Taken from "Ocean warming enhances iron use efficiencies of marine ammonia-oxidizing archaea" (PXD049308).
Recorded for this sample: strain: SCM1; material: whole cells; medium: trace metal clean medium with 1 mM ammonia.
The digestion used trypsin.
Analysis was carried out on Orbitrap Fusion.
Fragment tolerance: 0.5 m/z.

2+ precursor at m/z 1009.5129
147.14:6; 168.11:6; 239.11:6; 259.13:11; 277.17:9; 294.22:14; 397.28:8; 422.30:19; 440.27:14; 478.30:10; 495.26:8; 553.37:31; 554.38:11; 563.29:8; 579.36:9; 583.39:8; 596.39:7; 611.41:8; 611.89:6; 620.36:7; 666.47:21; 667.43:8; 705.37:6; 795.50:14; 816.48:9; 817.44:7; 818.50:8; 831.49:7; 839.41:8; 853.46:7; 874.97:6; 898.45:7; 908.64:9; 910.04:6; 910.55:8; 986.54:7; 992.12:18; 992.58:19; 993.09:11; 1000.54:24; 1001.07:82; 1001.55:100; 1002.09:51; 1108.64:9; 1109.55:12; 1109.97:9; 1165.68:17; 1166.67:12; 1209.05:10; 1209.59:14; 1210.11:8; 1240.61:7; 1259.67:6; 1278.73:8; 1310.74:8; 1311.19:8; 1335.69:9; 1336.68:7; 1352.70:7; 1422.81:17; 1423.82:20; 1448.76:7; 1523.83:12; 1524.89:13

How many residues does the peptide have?
21 residues long.

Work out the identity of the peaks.
* 147.14 = y1+
* 277.17 = y2-NH3+
* 294.22 = y2+
* 422.30 = y4+
* 478.30 = b5-NH3+
* 495.26 = b5+
* 553.37 = y5+
* 554.38 = y5+ M+1
* 579.36 = b6-NH3+
* 583.39 = y12++
* 596.39 = b6+
* 620.36 = b14++
* 666.47 = y6+
* 667.43 = y6+ M+1
* 853.46 = b9+
* 910.04 = y19++
* 910.55 = b10+
* 1000.54 = parent-H2O++
* 1108.64 = y11+
* 1165.68 = y12+
* 1166.67 = y12+ M+1
* 1278.73 = y13+
* 1335.69 = b15-NH3+
* 1336.68 = b15-NH3+ M+1
* 1352.70 = b15+
* 1422.81 = y15+
* 1448.76 = b16-NH3+
* 1523.83 = y16+
* 1524.89 = y16+ M+1

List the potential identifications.
QAASHTGSLGGSNAIIMGAFK
P(correct): 99%